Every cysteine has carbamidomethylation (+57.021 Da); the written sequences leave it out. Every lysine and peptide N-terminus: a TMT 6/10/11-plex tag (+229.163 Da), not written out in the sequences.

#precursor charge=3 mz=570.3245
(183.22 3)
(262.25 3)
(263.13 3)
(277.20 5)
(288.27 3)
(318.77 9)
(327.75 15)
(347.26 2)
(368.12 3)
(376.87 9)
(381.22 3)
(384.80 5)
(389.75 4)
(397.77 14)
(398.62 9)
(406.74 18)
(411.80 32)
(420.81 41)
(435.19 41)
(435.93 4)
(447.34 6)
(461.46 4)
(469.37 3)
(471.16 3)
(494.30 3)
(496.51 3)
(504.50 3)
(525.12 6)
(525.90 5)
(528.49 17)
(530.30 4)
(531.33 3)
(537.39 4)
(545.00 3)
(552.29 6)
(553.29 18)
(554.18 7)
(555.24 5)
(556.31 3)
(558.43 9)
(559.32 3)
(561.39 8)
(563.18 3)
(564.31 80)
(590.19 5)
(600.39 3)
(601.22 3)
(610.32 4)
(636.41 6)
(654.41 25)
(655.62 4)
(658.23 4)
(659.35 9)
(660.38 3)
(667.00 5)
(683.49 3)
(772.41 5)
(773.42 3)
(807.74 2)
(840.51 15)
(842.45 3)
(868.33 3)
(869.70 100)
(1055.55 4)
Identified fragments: {"y2 +LR": 288.27, "y4 +EL": 530.30, "y5 +E": 659.35, "y6 +I": 772.41, "y7 +P": 869.70, "y7^2": 435.19, "y8 +W": 1055.55, "y8^2": 528.49, "b3 +VSH": 553.29, "b4 +T": 654.41, "b4^2": 327.75, "b5 +W": 840.51, "b5^2": 420.81, "b6^2 +P": 469.37, "b4-H2O": 636.41, "b4-H2O^2": 318.77, "prec-H2O^3": 564.31, "b3 M+1": 554.18, "y5 M+1": 660.38, "y6 M+1": 773.42}
Candidate: VSHTWPIEELLR
Match probability: 0.99
Monoisotopic mass: 1707.9511 Da
Precursor mass error: +0.3 ppm
Explained intensity: 63%
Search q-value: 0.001
Species: Paratrimastix pyriformis

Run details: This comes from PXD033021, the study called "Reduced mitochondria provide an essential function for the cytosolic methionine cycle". Sample: Paratrimastix pyriformis. Conditions of this sample: material: cells; tmt channels: differential centrifugation subcellular fractions (LOPIT). The sample was digested using trypsin. Instrument: Orbitrap Fusion (fragmentation by CID). Low-resolution MS/MS; allow 0.5 m/z on fragment masses.